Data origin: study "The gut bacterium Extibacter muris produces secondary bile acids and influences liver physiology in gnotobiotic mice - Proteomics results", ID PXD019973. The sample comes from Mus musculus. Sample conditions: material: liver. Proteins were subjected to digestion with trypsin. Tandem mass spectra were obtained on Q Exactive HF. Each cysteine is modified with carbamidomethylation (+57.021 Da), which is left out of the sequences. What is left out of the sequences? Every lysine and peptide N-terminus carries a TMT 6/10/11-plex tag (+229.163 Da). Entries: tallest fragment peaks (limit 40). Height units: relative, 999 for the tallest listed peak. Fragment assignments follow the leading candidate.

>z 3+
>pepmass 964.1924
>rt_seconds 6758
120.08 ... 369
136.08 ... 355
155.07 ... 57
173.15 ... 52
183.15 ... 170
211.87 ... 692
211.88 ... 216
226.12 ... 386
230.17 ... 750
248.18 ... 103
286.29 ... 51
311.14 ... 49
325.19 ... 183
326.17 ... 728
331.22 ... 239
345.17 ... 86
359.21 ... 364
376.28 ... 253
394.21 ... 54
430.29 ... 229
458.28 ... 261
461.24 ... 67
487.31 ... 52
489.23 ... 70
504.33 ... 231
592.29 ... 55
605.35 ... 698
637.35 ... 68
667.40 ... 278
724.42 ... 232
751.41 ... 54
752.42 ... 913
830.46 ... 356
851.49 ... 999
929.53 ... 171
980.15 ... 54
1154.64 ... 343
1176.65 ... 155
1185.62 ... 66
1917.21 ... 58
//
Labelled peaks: 851.49 is b(5), 752.42 is b(4), 230.17 is intact tag, 326.17 is int(PLD), 605.35 is b(3), 226.12 is int(PQ), 120.08 is F immonium, 359.21 is b(1), 830.46 is y(4), 136.08 is Y immonium, 1154.64 is y(7), 667.40 is y(3), 458.28 is b(2), 376.28 is y(1), 331.22 is a(1), 724.42 is a(4), 504.33 is y(2), 430.29 is a(2), 325.19 is int(PQV), 929.53 is y(5), 1176.65 is b(8), 489.23 is int(PLDY), 394.21 is int(VFF), 487.31 is y(2)-NH3, 311.14 is int(YF)
Best candidate: EVFFVPLDYFLHPQVYYQK
Conf.: firm, 99%
Competing matches: none found
PTMs: only the fixed ones
Theoretical neutral mass: 2889.5511 Da
Precursor error: +1.5 ppm
Bonds covered: 12 of 18
Organism: Mus musculus